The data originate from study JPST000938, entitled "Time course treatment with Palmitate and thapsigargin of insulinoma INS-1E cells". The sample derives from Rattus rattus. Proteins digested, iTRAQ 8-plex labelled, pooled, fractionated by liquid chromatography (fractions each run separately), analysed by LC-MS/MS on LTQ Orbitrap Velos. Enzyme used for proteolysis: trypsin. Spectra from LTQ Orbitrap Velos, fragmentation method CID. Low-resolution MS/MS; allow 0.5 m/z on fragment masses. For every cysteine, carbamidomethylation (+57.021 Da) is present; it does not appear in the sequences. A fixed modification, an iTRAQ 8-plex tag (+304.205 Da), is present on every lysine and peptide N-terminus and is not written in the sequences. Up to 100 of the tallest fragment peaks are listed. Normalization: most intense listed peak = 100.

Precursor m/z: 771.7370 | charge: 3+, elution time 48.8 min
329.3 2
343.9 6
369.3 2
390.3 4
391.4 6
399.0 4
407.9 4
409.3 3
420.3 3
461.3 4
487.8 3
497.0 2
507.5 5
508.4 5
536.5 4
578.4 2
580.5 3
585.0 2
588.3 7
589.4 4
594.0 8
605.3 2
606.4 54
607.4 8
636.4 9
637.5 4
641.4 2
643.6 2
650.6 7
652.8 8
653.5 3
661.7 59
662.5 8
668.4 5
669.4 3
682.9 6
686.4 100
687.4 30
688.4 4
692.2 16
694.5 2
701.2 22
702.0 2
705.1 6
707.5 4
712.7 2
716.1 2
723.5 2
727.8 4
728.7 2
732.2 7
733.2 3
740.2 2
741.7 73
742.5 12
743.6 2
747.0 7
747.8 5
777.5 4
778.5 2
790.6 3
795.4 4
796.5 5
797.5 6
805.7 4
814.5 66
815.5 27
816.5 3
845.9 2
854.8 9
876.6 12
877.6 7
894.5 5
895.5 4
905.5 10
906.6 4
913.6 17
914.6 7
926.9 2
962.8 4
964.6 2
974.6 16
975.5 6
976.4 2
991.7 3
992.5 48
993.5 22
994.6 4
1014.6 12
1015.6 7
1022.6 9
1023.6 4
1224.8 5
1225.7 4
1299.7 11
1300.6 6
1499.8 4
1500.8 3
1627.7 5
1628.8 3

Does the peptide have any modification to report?
None to report.

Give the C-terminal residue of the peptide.
R, arginine.

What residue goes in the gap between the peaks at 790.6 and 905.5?
The peaks are 114.9 apart, matching aspartate (D) with residue mass 115.0.

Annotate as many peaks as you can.
- y6, 686.4
- b12-H2O 2+, 741.7
- y7, 814.5
- y12 2+, 661.7
- b3, 606.4
- b7, 992.5
- y6 13C, 687.4
- y7 13C, 815.5
- b11 2+, 701.2
- b7 13C, 993.5
- y8, 913.6
- b7-H2O, 974.6
- b11-H2O 2+, 692.2
- y9, 1014.6
- b10, 1299.7
- b6, 905.5
- y16 2+, 854.8
- b3 13C, 607.4
- b9 2+, 594.0
- y8 13C, 914.6
- y9 13C, 1015.6
- b7-H2O 13C, 975.5
- b10 13C, 1300.6
- y13 2+, 705.1
- y6-H2O, 668.4
- y11, 1224.8
- y7-H2O, 796.5
- y4, 461.3
- y3, 390.3
- y11 13C, 1225.7
- b6 13C, 906.6
- b12, 1499.8
- b12 13C, 1500.8
- b1, 420.3
- b5, 790.6
- a3, 578.4
- a7, 964.6

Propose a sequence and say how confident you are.
- DSVPSDSPPITVQPQANTR [99%]